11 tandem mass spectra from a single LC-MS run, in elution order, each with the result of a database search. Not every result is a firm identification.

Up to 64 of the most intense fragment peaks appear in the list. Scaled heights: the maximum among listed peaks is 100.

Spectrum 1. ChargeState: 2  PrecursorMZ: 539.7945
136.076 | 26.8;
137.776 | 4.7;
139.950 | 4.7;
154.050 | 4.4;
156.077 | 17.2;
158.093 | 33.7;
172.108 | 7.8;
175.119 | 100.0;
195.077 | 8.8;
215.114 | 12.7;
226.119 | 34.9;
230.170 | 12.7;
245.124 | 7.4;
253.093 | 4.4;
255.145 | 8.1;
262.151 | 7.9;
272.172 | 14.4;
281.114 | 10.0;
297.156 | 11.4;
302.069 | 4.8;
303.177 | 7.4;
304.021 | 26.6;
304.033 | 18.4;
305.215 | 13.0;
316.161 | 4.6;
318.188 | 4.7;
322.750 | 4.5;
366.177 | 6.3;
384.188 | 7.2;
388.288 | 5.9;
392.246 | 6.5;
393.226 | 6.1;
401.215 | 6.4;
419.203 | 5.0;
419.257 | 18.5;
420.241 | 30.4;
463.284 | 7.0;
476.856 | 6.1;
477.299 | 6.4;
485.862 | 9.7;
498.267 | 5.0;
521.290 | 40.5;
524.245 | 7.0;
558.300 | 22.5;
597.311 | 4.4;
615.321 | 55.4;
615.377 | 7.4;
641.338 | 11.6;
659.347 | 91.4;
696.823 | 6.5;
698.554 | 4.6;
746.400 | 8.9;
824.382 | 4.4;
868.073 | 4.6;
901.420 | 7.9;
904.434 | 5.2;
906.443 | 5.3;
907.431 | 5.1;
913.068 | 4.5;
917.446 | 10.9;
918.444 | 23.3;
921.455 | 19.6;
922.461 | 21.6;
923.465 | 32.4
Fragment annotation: 175.119 y1 | 262.151 y2 | 558.300 y5 | 659.347 y6 | 420.241 b1 | 521.290 b2 | 746.400 b4 | 158.093 y1-NH3 | 245.124 y2-NH3 | 316.161 y3-NH3 | 641.338 y6-H2O | 392.246 a1 | 297.156 internal PQA | 384.188 internal PQAS | 305.215 whole tag
Candidate peptides:
1. [+304.2071]-DTPQASR [low, 55%]
2. something unlisted [low, 45%]

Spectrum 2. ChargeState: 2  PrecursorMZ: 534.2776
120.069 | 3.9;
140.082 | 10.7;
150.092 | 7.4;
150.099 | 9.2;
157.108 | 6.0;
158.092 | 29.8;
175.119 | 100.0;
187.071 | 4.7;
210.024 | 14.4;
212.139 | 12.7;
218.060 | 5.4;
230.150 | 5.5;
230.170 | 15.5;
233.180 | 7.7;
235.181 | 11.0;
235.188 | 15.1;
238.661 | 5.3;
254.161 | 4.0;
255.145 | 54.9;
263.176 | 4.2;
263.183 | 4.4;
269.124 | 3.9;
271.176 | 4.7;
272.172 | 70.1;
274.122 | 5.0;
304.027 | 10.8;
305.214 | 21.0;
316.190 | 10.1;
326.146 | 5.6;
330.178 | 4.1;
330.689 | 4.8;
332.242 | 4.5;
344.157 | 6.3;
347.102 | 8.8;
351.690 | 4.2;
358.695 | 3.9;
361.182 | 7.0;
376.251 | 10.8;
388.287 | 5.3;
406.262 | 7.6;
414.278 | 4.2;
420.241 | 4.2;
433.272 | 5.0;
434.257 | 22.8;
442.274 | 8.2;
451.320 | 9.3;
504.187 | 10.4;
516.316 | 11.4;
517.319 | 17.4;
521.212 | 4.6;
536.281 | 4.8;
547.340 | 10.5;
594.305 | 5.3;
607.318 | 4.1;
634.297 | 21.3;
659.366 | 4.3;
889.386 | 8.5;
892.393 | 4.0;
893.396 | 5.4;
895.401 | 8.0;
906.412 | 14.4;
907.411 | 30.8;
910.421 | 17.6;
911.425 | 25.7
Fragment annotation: nothing assigned
Candidate peptides: none found

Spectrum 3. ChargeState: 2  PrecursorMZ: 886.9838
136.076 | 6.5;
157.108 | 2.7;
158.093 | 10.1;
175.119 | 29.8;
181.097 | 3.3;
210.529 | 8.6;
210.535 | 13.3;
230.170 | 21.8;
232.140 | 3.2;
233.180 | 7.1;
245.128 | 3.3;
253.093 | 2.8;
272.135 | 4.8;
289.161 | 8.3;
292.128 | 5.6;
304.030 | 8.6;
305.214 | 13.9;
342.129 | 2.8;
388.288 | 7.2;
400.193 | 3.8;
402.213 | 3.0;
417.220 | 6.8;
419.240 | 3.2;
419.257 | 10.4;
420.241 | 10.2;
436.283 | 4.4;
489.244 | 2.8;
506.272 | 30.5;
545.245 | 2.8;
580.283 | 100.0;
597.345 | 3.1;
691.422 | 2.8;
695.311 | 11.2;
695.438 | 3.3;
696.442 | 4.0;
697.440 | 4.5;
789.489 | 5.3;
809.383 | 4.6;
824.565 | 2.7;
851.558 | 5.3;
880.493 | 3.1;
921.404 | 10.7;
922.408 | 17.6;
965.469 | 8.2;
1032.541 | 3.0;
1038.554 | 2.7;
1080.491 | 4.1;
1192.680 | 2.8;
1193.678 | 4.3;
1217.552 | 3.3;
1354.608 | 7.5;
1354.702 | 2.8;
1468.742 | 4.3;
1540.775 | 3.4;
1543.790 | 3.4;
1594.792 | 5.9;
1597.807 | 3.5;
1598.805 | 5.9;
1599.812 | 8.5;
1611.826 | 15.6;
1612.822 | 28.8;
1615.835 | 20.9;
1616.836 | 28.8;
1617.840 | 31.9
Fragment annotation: nothing assigned
Candidate peptides: unidentified

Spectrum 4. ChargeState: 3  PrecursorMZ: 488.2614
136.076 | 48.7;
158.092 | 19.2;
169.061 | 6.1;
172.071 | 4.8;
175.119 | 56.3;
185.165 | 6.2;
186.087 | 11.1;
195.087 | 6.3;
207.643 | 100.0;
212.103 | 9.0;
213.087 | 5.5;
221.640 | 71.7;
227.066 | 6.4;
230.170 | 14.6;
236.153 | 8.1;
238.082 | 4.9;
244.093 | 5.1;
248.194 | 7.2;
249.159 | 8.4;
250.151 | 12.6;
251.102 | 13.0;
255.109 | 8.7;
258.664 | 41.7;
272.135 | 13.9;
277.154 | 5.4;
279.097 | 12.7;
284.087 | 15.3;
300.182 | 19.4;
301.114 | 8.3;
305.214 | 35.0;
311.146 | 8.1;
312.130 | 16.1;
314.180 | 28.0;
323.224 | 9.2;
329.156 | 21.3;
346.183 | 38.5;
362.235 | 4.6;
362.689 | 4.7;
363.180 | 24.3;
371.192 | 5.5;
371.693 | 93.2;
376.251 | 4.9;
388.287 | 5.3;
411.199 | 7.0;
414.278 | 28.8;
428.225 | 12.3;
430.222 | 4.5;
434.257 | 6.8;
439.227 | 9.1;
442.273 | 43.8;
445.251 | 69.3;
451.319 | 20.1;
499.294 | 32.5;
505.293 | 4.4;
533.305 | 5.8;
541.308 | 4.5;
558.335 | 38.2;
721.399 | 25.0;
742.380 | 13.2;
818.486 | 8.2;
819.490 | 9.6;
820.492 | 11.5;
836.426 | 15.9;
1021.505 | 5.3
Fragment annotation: nothing assigned
Candidate peptides: unassigned

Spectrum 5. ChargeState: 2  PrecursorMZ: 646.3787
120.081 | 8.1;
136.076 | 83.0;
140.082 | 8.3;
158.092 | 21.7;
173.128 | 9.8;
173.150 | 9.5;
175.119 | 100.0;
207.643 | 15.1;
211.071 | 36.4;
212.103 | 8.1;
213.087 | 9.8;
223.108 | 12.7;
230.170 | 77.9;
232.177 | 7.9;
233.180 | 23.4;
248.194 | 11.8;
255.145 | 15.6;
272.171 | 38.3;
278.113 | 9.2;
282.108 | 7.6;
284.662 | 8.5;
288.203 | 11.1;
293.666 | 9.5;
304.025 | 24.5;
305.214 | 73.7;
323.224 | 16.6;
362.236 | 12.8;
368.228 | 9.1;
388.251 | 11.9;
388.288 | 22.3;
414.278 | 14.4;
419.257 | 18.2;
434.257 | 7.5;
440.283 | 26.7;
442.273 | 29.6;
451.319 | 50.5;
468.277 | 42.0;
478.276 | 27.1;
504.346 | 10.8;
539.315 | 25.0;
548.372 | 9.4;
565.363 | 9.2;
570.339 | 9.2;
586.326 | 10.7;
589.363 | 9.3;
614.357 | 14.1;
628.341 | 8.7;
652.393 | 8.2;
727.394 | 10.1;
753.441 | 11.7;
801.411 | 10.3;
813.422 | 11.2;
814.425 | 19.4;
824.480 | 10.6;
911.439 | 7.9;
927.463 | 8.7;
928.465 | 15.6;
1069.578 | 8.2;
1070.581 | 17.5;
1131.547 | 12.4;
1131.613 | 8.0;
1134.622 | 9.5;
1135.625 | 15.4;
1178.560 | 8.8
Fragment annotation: 175.119 y1 | 824.480 y7 | 468.277 b1 | 539.315 b2 | 652.393 b3 | 753.441 b4 | 158.092 y1-NH3 | 440.283 a1 | 136.076 imm Y | 305.214 whole tag
Candidate peptides:
1. [+304.2071]-YALTVHQR [low, 40%]
2. something unlisted [low, 60%]

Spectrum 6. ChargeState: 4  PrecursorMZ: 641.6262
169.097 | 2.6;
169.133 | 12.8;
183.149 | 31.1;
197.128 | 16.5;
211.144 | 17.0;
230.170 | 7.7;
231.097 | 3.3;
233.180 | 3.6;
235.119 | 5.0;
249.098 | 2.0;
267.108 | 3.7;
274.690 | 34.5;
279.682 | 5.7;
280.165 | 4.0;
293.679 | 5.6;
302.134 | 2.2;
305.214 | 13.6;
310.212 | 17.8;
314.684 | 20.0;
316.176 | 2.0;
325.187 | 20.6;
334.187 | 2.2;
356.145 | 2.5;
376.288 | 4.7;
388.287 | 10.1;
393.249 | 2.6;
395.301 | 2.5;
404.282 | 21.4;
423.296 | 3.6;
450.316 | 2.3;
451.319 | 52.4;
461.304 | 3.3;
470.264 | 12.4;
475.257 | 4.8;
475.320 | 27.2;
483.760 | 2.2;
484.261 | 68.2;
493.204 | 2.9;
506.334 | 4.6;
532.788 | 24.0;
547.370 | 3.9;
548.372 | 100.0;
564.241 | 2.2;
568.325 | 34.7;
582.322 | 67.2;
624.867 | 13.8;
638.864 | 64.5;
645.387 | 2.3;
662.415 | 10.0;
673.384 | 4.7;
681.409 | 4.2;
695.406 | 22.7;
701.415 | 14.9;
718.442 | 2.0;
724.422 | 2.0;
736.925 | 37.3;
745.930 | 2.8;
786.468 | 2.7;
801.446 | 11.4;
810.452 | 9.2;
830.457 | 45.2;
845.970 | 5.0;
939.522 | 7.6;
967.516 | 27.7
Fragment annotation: nothing assigned
Candidate peptides: unidentified

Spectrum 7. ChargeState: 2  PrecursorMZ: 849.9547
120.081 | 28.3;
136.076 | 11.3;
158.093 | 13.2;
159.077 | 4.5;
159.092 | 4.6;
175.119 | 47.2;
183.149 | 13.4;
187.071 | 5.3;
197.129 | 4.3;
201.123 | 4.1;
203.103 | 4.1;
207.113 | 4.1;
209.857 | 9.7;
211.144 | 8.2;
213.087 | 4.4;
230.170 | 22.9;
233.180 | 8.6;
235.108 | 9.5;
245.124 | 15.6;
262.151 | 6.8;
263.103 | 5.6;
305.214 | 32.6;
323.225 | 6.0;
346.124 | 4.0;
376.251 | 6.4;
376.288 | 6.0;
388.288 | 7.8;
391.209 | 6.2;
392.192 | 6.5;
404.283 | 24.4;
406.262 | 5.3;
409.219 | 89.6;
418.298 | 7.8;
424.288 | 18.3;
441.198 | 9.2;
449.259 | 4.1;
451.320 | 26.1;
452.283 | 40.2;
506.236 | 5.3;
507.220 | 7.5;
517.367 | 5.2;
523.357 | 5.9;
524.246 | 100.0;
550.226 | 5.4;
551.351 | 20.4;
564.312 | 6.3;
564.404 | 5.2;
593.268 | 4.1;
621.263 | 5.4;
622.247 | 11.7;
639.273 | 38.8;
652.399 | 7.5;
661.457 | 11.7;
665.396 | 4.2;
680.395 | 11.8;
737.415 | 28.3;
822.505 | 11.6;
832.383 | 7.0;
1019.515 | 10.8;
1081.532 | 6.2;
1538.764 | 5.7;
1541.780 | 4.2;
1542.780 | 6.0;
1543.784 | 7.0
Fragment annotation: nothing assigned
Candidate peptides: no confident match

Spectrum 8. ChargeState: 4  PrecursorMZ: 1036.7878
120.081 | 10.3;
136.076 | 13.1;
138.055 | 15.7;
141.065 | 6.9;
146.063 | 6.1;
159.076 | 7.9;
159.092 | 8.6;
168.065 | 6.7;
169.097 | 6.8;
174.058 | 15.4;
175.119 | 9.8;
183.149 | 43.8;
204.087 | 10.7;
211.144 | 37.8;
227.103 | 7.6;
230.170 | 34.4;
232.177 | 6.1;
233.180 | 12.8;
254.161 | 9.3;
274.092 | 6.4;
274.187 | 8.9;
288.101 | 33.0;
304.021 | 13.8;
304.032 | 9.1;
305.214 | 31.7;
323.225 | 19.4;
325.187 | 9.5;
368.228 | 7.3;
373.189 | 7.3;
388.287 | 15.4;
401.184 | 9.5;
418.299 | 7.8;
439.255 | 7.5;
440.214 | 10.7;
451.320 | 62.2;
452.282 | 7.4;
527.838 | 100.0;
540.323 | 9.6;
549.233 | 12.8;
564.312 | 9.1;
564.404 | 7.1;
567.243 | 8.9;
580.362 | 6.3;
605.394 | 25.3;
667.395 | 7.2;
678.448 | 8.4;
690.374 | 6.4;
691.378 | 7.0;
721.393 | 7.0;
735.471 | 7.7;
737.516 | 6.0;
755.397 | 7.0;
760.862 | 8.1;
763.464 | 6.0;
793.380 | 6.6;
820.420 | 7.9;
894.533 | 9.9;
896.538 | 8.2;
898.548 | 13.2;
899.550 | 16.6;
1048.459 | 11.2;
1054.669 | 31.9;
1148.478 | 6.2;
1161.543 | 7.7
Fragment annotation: nothing assigned
Candidate peptides: unknown

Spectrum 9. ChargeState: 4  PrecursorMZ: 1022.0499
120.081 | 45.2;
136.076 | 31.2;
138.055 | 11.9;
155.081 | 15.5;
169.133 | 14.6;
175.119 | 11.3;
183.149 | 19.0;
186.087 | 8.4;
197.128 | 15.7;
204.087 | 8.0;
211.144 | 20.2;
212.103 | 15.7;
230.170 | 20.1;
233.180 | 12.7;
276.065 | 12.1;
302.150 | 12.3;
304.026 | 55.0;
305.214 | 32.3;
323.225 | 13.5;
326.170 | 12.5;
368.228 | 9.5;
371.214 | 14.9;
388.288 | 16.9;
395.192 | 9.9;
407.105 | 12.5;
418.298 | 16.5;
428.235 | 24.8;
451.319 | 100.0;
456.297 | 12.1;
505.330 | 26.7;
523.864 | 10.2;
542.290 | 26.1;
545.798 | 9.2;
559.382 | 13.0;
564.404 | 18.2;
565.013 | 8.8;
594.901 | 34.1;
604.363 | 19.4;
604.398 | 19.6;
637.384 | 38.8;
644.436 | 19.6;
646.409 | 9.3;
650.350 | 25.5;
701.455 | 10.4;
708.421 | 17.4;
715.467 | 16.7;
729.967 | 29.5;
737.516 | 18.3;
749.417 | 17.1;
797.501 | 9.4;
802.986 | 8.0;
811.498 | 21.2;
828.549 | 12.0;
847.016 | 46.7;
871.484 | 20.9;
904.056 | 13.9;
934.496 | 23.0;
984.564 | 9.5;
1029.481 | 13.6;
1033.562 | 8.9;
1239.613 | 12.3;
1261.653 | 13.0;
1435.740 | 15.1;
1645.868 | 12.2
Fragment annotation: nothing assigned
Candidate peptides: no confident match

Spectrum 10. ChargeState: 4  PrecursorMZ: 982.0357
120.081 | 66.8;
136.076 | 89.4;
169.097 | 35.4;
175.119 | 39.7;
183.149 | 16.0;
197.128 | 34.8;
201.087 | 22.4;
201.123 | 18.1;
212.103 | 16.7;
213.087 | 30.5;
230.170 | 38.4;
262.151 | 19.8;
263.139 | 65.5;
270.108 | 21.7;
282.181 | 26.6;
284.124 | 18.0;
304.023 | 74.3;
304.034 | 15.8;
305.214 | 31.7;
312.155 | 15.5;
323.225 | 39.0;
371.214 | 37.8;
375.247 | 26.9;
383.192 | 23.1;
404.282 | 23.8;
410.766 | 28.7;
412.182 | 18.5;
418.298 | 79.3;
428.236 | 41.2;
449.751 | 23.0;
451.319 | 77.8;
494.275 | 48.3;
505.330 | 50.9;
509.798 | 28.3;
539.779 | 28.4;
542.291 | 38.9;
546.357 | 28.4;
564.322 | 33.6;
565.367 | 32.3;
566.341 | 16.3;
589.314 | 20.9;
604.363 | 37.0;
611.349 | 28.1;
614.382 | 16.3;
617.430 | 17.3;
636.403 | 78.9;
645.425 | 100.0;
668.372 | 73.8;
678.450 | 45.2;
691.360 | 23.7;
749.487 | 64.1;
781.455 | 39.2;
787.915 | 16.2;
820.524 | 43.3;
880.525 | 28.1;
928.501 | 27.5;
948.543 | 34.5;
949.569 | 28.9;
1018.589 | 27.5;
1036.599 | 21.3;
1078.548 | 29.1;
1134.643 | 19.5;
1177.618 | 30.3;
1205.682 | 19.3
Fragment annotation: nothing assigned
Candidate peptides: no peptide assigned

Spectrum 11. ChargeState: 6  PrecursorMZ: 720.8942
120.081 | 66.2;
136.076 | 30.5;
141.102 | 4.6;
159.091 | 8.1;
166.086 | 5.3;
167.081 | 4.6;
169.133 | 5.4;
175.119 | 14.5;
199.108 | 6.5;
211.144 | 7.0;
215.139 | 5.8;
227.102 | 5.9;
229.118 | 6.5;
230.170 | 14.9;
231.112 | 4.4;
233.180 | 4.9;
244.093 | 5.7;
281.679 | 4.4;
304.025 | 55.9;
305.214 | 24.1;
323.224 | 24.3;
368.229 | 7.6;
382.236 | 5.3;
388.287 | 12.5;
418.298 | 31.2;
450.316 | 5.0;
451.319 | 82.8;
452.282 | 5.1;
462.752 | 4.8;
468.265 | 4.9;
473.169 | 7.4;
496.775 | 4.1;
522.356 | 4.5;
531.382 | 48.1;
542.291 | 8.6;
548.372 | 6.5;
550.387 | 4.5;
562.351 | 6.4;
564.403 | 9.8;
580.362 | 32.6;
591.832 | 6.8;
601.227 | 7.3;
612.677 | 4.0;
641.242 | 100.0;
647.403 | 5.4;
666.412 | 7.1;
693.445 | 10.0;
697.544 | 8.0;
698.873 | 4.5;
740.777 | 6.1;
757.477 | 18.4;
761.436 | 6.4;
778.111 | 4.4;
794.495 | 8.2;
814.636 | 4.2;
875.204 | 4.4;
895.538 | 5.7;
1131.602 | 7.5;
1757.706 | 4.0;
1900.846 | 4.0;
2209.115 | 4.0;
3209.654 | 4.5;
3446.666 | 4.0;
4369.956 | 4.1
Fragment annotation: nothing assigned
Candidate peptides: unassigned

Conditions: Origin (species): Rattus norvegicus. Proteolysis was carried out with trypsin. Fragmentation by HCD; spectra measured on Q Exactive HF.